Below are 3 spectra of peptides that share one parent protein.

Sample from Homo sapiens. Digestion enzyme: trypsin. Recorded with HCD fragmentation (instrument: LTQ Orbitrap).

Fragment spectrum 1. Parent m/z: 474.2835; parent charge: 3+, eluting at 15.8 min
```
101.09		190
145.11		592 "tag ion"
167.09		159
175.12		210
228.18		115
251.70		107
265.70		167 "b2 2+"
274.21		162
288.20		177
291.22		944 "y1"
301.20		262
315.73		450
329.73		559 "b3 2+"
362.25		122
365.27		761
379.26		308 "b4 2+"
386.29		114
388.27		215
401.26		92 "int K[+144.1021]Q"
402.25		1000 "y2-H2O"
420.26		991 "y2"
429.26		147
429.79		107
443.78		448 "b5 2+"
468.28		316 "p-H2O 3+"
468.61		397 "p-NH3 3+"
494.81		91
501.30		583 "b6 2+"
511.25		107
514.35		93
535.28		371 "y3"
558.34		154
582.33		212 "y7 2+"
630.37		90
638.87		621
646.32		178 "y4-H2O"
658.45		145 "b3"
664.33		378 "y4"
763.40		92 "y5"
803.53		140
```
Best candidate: [+144.1021]-LK[+144.1021]QVEDEK[+144.1021]
Match confidence: 0.99

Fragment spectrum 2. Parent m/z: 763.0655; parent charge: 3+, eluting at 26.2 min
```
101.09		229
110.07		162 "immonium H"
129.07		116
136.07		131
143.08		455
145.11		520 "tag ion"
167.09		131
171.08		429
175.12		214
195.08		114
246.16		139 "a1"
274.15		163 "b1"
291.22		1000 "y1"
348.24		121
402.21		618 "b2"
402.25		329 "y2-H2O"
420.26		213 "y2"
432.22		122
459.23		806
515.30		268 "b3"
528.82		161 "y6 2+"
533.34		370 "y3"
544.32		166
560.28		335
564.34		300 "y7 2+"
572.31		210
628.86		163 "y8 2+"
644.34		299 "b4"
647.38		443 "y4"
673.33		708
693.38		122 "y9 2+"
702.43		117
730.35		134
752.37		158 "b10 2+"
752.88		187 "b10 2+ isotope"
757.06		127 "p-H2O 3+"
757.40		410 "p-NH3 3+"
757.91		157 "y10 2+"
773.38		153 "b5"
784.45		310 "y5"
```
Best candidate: [+144.1021]-EQLEEEEEAK[+144.1021]HNLEK[+144.1021]
Match confidence: 0.99

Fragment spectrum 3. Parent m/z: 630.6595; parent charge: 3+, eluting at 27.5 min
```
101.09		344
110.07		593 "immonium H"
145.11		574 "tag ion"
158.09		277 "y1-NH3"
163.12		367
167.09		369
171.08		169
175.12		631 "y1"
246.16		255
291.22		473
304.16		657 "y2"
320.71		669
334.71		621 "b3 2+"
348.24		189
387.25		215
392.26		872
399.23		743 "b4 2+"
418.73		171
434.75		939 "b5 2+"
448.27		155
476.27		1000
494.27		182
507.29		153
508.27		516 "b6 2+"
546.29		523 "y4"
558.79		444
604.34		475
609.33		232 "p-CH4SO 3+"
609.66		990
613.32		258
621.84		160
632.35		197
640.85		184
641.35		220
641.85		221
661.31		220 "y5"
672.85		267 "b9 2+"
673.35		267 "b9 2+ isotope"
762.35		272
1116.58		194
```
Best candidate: [+144.1021]-NK[+144.1021]HEAM[+15.9949]ITDLEER
Match confidence: 0.99

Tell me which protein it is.
Myosin-9 (MYH9, P35579).